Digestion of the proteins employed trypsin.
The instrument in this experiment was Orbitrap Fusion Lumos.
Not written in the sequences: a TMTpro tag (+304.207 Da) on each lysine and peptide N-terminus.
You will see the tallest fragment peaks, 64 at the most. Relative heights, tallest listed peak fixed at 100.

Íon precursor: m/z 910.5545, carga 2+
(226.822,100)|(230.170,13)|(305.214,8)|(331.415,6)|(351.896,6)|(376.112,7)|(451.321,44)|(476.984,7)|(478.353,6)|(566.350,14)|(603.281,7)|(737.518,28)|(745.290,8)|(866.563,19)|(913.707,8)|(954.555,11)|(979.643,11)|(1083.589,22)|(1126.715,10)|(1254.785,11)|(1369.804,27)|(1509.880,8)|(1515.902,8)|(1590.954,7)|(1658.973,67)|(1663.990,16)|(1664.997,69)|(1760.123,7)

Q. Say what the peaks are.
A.
m/z 451.321: y1
m/z 566.350: y2
m/z 954.555: y5
m/z 737.518: b1
m/z 866.563: b2
m/z 979.643: b3
m/z 1126.715: b4
m/z 1254.785: b5
m/z 1369.804: b6
m/z 305.214: whole tag

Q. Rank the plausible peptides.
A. KELFQDK
Match confidence: confident

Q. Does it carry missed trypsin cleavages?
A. Cleavage did not occur after K1; the total is 1.

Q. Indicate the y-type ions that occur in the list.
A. y1, y2 and y5.

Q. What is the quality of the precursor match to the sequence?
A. The mass error is -4.4 ppm, as the calculated m/z is 910.5585.